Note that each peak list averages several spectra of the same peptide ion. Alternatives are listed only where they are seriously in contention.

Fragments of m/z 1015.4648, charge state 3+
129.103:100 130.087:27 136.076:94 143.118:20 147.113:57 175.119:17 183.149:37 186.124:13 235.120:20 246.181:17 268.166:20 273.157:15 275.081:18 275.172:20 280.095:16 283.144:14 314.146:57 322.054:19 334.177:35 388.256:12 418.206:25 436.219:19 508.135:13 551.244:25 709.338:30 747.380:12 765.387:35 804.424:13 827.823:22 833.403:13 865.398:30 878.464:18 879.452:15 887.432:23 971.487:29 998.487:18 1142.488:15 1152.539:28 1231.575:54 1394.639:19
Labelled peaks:
ion	m/z
y1+	147.113
y2+	246.181
y4+	388.256
y8+	804.424
y17++	865.398
b3+	273.157
b4+	436.219
b5+	551.244
b7+	765.387
b8+	878.464
b10+	1152.539
y1-H2O+	129.103
y1-NH3+	130.087
y17-CH4SO++	833.403
b4-H2O+	418.206
b12-H2O+	1394.639
int GK	186.124
int C(+57.02)N	275.081
imm. Y	136.076
Ranked matches:
- SGKYDTIIC(+57.02)NYPN(+0.98)GDM(+15.99)VGHTGVMEAAVK | 75%
- SGKYDTIIC(+57.02)NYPN(+0.98)GDMVGHTGVM(+15.99)EAAVK | 15%
Localization is not certain.
From protein: 2,3-bisphosphoglycerate-independent phosphoglycerate mutase (gpmI, P37689)
Protein positions: 389-416

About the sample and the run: The sample material stems from Escherichia coli. Fragmented by HCD.